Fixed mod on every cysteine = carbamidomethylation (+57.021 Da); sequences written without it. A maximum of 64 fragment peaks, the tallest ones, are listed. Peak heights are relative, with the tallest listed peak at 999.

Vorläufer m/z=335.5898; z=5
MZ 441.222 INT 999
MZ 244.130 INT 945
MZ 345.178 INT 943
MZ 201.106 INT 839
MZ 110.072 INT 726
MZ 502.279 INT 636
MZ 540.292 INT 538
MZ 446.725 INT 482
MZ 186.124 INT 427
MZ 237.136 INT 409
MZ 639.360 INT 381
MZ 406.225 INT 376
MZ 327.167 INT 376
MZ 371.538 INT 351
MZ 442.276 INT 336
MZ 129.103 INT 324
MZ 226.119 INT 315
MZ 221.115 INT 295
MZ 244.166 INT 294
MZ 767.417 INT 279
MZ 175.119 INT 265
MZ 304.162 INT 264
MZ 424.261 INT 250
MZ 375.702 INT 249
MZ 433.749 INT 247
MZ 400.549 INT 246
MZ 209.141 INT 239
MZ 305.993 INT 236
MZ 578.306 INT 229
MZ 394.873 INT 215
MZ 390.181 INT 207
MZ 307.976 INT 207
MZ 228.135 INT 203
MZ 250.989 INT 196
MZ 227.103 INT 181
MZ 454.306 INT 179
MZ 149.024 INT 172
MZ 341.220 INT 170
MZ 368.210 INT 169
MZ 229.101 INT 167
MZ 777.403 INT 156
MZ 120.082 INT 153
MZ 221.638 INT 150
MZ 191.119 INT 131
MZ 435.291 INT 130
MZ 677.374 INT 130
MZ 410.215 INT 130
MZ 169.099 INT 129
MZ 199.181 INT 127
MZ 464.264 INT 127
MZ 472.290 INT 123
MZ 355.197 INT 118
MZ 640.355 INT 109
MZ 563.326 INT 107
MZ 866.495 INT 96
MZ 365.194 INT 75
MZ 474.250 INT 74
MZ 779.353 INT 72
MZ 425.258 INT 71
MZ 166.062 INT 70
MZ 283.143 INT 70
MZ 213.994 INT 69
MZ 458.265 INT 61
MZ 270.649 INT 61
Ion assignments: 175.119 is y1 +R; 304.162 is y2 +E; 441.222 is y3 +H; 221.115 is y3^2; 540.292 is y4 +V; 270.649 is y4^2; 639.360 is y5 +V; 767.417 is y6 +Q; 866.495 is y7 +V; 433.749 is y7^2; 502.279 is y8^2 +H; 368.210 is y9^3 +V; 406.225 is y10^3 +N; 244.130 is b2 +KD; 345.178 is b3 +T; 458.265 is b4 +L; 375.702 is y6-NH3^2; 226.119 is b2-H2O; 227.103 is b2-NH3; 327.167 is b3-H2O; 677.374 is b12-NH3^2; 209.141 is int VH-CO; 228.135 is int LN; 237.136 is int VH; 365.194 is int HVQ; 464.264 is int LNVH; 110.072 is imm(H)
Candidate: KDTLNVHVQVVHER (prob. 99%)
Mods: none | Error: +7.0 ppm | Matched intensity: 56% | Backbone bonds with an ion: 12 of 13 | Source protein: PR domain zinc finger protein 5 (PRDM5, Q9NQX1) | Measured neutral mass: 1672.913 Da | Order not shown by the fragments: K1-D2

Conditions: Biological source: Homo sapiens. The enzyme used for digestion was trypsin. Ions fragmented via HCD.